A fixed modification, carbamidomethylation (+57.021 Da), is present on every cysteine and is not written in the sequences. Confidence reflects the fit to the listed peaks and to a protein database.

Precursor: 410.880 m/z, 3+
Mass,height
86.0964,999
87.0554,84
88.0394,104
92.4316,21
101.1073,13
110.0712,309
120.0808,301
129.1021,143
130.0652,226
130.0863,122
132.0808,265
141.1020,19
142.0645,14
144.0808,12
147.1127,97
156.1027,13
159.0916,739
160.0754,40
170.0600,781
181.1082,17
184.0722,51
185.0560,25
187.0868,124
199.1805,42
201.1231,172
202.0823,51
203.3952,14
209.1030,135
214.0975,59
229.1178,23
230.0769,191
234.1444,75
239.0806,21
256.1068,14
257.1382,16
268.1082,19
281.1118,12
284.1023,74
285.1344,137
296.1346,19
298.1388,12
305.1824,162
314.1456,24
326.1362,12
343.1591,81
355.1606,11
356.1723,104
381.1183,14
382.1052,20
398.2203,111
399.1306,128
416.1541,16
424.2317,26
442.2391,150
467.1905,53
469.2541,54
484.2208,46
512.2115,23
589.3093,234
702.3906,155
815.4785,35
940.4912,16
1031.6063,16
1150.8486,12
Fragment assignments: 86.10 imm(L/I), 87.06 imm(N), 88.04 imm(D), 101.11 imm(K), 110.07 imm(H), 120.08 imm(F), 129.10 y1-H2O, 130.09 y1-NH3, 147.11 y1, 159.09 imm(W), 181.11 internal HA-CO, 201.12 internal DI-CO, 202.08 internal ND-CO, 209.10 internal HA, 229.12 internal DI, 230.08 internal ND, 234.14 y2, 257.14 internal FH-CO, 284.10 b2-NH3, 285.13 internal FH, 296.13 internal HAS, 305.18 y3, 343.16 internal NDI, 356.17 internal FHA, 398.22 internal IFH, 399.13 b3-NH3, 416.15 b3, 424.23 y4-H2O, 442.24 y4, 469.25 internal IFHA, 512.21 b4-NH3, 589.31 y5, 702.39 y6, 815.48 y7
Proposed peptides:
* WNDIIFHASK 99%
Chemical formula: C58H83N15O15
Bonds covered: 7 of 9
Measured neutral mass: 1229.618 Da
Residues whose order the peaks leave open: W1-D3

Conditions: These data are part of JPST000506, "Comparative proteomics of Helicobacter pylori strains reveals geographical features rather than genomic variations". Sample details: organism: Helicobacter pylori. Digest: trypsin.